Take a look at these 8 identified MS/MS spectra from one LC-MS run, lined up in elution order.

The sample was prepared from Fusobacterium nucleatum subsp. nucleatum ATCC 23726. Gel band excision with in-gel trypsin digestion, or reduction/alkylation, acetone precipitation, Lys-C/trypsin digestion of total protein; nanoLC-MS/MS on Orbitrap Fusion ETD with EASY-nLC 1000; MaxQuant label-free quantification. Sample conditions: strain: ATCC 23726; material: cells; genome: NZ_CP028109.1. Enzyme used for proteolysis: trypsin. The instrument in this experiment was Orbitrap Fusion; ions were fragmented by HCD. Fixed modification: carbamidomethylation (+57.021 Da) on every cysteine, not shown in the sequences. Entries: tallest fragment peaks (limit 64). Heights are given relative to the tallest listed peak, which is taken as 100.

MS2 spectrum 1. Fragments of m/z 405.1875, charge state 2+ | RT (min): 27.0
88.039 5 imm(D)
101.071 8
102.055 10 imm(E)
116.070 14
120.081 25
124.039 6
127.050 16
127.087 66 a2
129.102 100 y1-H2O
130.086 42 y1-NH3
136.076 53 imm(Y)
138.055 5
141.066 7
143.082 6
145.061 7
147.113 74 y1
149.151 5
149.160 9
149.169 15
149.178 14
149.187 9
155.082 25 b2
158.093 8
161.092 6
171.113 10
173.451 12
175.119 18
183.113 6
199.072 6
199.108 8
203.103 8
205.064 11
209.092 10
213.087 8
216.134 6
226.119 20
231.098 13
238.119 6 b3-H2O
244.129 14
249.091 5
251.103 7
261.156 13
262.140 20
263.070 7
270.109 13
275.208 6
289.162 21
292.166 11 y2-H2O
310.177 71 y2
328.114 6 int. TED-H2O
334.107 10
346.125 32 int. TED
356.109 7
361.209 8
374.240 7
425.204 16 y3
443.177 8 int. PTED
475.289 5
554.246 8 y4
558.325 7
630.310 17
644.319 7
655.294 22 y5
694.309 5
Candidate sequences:
- GPTEDYK, probability 0.99
Intensity explained: 54% | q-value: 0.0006 | Protein match: Fusobacterium outer membrane protein family (HMPREF0397_1154, D5RD69)

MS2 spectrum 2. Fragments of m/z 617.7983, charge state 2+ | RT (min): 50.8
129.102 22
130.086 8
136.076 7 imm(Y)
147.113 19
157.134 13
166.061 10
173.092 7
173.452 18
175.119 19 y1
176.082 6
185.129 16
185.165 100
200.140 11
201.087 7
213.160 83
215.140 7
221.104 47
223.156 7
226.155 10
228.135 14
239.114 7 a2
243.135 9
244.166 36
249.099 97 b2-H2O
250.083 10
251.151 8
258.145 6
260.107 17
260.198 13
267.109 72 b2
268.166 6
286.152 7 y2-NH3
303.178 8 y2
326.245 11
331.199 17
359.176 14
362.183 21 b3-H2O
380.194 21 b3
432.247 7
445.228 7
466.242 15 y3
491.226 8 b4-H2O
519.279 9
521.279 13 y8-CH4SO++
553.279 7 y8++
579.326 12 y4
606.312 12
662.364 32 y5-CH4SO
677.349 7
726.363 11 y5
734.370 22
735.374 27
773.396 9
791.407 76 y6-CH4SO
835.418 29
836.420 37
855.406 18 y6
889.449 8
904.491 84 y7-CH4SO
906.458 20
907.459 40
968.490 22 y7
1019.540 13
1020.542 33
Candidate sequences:
- EHLEM[Oxidation]LYQR, probability 0.99
Intensity explained: 40% | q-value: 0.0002 | Protein match: FAD dependent oxidoreductase (glpO, D5RC44)
Likely also present: LVIATGASSTSPK (2+), giving 147.113 y1; 213.160 b2; 244.166 y2; 326.245 b3; 331.199 y3; 432.247 y4; 519.279 y5; 606.312 y6; 677.349 y7; 734.370 y8; 835.418 y9; 906.458 y10; 1019.540 y11

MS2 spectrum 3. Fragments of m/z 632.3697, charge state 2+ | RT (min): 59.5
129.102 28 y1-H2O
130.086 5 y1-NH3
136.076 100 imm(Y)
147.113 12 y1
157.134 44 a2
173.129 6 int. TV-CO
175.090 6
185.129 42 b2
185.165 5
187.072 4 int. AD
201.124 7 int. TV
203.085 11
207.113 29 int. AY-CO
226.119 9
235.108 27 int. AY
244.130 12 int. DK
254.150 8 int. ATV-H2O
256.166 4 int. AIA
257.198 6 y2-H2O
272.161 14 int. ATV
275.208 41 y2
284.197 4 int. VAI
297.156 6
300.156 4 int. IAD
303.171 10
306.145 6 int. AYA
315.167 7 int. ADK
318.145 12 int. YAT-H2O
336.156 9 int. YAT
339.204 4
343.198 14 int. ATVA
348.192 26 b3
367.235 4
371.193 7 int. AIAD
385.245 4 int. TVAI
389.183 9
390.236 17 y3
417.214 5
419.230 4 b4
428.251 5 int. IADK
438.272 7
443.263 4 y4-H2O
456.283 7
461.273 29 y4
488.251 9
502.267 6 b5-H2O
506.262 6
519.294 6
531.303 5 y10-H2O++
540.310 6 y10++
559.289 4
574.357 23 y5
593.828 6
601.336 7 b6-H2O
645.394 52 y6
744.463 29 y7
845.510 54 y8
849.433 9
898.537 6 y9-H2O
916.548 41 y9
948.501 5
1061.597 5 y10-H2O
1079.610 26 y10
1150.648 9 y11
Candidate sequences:
- LAYATVAIADKK, probability 0.99
Intensity explained: 86% | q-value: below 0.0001 | Protein match: Large ribosomal subunit protein uL10 (rplJ, Q8RHI4)

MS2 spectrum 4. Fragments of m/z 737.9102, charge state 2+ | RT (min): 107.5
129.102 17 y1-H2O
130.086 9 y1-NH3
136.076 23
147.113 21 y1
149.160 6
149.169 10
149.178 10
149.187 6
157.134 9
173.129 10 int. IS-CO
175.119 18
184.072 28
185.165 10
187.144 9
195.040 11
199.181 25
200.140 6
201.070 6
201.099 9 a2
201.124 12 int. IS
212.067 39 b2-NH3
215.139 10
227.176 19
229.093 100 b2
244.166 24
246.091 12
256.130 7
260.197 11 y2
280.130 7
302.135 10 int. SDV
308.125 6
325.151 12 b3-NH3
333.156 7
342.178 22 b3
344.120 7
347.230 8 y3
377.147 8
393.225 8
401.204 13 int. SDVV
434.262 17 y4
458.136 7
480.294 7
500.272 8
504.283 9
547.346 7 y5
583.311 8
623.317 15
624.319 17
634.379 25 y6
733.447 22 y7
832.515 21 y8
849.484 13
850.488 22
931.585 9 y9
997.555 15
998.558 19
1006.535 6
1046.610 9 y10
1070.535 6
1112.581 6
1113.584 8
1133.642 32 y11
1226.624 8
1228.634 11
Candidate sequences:
- NNISDVVVSLSSIK, probability 0.99
Intensity explained: 48% | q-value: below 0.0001 | Protein match: Mg2+ transporter-C family protein (HMPREF0397_0369, D5RAY4)

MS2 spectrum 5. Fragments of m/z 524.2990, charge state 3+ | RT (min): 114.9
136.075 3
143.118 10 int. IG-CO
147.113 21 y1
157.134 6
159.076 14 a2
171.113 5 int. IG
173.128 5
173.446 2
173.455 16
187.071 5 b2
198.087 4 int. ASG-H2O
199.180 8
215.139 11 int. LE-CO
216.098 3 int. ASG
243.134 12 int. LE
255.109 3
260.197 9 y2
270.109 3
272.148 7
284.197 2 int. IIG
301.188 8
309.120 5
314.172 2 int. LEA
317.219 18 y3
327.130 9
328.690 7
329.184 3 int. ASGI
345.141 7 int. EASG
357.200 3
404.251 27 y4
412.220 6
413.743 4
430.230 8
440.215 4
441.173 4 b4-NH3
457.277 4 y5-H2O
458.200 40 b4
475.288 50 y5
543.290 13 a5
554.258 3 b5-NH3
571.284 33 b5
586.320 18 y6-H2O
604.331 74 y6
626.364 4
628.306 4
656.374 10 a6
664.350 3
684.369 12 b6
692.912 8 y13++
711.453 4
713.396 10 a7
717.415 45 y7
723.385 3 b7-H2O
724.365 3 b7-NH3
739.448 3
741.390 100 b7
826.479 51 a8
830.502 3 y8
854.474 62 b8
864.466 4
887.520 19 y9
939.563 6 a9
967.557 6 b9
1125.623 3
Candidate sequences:
- DADRIIGLLEASGIK, probability 0.99
Intensity explained: 85% | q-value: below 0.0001 | Protein match: Septum site-determining protein MinD (minD, D5RC51)

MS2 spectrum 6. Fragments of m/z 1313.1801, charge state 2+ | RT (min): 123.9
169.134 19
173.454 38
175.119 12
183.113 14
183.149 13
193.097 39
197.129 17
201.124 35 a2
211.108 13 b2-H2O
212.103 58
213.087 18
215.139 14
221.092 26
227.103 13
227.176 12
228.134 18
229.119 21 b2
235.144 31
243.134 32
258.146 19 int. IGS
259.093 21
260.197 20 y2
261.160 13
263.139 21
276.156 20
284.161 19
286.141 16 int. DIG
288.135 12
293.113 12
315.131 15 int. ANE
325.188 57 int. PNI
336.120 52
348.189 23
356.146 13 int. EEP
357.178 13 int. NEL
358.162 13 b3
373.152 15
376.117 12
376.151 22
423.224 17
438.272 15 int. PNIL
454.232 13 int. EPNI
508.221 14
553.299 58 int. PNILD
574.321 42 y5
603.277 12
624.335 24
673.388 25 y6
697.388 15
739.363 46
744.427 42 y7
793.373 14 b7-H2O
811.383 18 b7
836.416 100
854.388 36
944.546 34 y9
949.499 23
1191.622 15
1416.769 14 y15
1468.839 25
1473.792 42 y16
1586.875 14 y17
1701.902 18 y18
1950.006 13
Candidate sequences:
- EVEEPNILDIGSGSGAISIAVANELK, probability 0.90
Intensity explained: 38% | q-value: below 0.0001 | Protein match: Release factor glutamine methyltransferase (prmC, Q8R619)

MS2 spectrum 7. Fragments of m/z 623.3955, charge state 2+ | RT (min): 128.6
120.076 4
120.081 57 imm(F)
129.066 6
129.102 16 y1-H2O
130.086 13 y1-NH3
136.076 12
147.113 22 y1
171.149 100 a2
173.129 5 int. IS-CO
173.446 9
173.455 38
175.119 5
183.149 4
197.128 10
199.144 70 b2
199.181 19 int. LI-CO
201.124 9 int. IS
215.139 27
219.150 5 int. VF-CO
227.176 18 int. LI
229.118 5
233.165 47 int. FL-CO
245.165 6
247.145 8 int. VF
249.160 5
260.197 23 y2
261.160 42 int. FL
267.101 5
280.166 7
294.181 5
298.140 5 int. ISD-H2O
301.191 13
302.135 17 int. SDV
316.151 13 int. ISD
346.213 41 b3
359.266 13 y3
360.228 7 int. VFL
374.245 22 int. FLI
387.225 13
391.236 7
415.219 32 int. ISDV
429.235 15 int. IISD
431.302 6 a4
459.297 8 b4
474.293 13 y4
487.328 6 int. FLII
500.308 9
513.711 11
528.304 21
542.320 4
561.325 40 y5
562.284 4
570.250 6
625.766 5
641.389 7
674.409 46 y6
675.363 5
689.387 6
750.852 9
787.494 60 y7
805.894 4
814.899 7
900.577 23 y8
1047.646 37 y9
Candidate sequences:
- VVFLIISDVLK, probability 0.99
Intensity explained: 75% | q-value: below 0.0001 | Protein match: CBS domain protein (HMPREF0397_1783, D5REZ8)

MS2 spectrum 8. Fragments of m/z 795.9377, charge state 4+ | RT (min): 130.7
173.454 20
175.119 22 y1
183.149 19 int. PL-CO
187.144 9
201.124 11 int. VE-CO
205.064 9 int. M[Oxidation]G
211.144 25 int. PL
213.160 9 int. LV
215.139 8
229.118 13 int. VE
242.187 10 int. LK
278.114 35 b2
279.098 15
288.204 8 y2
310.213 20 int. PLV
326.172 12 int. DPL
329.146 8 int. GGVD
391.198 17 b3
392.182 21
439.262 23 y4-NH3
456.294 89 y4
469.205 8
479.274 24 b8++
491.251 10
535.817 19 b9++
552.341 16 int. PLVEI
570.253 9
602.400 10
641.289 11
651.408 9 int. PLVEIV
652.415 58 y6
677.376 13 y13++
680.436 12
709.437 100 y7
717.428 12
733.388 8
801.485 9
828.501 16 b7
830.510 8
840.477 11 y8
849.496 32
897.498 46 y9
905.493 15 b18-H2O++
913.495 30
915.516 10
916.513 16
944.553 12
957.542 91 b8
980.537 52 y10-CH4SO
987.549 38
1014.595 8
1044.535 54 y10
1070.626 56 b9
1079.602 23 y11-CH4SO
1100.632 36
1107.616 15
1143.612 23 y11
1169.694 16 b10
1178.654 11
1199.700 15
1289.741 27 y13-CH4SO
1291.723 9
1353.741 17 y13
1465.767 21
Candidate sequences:
- YNLKPLVEIVATGTGGVDPLVM[Oxidation]GMGPVPAIR, probability 0.95
Intensity explained: 71% | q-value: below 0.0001 | Protein match: Acetyl-CoA C-acetyltransferase (atoB, D5RE94)